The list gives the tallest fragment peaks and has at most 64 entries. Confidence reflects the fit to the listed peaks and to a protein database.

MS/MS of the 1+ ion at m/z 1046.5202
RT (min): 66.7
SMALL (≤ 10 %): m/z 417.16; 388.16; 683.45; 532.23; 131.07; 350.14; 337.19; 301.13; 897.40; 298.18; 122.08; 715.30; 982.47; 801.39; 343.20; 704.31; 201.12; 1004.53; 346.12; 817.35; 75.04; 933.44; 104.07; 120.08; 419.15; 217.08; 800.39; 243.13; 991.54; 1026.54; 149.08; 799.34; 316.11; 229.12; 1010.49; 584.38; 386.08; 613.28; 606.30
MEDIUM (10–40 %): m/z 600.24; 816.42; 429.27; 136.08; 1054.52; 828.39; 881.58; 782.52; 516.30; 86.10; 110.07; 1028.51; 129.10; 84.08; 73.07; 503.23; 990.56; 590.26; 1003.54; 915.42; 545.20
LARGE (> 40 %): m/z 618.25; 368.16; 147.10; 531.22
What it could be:
* TEHYSPLSL 0.99
Molecular formula: C47H71N11O16
Monoisotopic mass: 1045.5080 Da
Precursor error: +4.7 ppm
Source protein: Tetratricopeptide repeat protein 13 (TTC13, Q8NBP0)
Location: 46-54
Explained peaks: 86.10 imm L/I, 110.07 imm H, 136.08 imm Y, 201.12 y2-H2O, 298.18 internal-SPL, 301.13 internal-HY, 368.16 b3, 388.16 internal-HYS, 429.27 y4, 503.23 a4, 516.30 y5, 531.22 b4, 590.26 a5, 600.24 b5-H2O, 618.25 b5, 715.30 b6, 800.39 a7, 816.42 y7, 828.39 b7, 897.40 b8-H2O, 915.42 b8, 1028.51 p-H2O

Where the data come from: Sample source (organism): Homo sapiens. Conditions of this sample: strain: HMy2.C1R transfected with HLA-B*40:02; material: B lymphoblastoid cells; extract: HLA class I-bound peptides (W6/32 immunoaffinity, acid elution). Note that the peptides were measured with no protease digestion. Note that the data were acquired on Q Exactive with HCD fragmentation.